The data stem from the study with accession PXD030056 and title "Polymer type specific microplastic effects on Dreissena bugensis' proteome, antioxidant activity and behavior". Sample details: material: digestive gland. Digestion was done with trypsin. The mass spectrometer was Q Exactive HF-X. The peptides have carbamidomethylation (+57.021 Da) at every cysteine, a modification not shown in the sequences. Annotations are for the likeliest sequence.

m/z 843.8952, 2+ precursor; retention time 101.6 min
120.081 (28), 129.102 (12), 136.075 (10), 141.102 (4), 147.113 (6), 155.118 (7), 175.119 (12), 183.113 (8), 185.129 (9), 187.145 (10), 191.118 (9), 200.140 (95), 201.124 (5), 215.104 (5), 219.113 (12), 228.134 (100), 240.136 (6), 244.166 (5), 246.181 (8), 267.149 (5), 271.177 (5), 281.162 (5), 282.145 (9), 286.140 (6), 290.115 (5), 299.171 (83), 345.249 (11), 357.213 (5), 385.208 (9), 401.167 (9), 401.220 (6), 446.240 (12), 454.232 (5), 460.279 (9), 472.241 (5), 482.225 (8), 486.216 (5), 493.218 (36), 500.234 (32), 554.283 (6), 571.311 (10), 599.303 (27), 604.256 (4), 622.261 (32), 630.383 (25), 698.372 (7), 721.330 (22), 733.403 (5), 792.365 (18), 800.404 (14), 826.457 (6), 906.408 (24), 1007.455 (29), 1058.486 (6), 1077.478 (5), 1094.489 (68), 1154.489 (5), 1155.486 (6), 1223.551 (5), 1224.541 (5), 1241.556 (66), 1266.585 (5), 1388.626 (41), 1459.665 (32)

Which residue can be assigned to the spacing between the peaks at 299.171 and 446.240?
gap=147.069; residue=phenylalanine (F); residue mass=147.068

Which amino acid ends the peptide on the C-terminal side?
R, that is, arginine.

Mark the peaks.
{"175.119": "y_1", "493.218": "y_4", "622.261": "y_5", "721.330": "y_6", "792.365": "y_7", "906.408": "y_8", "1007.455": "y_9", "1094.489": "y_10", "1241.556": "y_11", "1388.626": "y_12", "1459.665": "y_13", "228.134": "b_2", "299.171": "b_3", "446.240": "b_4", "604.256": "y_5-H2O", "1223.551": "y_11-H2O", "1224.541": "y_11-NH3", "281.162": "b_3-H2O", "282.145": "b_3-NH3", "200.140": "a_2", "271.177": "a_3", "185.129": "int IA", "191.118": "int AF-CO", "219.113": "int AF", "286.140": "int VEG", "120.081": "F immonium"}

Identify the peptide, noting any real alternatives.
NIAFFSTNAVEGTCR
Reliability: confident

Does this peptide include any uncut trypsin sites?
No site was missed.

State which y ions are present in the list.
y1, y4, y5, y6, y7, y8, y9, y10, y11, y12 and y13.

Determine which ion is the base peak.
m/z 228.134 is b_2: the first 2 residues (NI), charge 1+.